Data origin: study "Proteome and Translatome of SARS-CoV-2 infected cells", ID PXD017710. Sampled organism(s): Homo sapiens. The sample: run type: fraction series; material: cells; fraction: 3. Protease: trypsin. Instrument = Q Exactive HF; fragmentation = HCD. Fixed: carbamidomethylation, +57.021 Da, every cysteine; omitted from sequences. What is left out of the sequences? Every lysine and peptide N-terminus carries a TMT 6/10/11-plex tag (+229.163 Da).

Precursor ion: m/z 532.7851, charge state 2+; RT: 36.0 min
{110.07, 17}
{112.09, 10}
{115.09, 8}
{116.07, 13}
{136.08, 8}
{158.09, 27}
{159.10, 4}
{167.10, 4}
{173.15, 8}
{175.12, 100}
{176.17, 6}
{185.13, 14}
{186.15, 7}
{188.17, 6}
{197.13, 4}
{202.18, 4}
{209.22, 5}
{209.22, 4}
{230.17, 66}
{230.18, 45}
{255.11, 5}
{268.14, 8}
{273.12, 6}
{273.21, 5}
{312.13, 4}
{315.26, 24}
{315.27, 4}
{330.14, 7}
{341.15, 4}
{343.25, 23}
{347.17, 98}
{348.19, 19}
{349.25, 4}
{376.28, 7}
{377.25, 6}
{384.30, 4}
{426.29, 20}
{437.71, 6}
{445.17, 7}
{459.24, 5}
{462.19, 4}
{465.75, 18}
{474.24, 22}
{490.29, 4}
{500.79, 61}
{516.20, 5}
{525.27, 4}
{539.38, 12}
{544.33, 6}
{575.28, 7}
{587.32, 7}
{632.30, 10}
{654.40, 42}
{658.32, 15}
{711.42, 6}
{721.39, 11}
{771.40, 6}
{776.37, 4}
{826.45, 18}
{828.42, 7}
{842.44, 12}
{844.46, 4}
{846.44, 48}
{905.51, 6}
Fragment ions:
175.12	y1
347.17	y3
462.19	y4
575.28	y5
343.25	b1
490.29	b2
158.09	y1-NH3
273.12	y2-NH3
330.14	y3-NH3
445.17	y4-NH3
658.32	y6-CH4SO
426.29	b2-CH4SO
539.38	b3-CH4SO
654.40	b4-CH4SO
711.42	b5-CH4SO
826.45	b6-CH4SO
315.26	a1
500.79	p-CH4SO^2
112.09	R-NH3 immonium
230.17	intact tag
Candidates, best first:
1. LM[+15.9949]LDGDR (confident, 98%)
Modifications: oxidation on M2 | Theoretical neutral mass: 1063.5535 Da | Error: +2.0 ppm | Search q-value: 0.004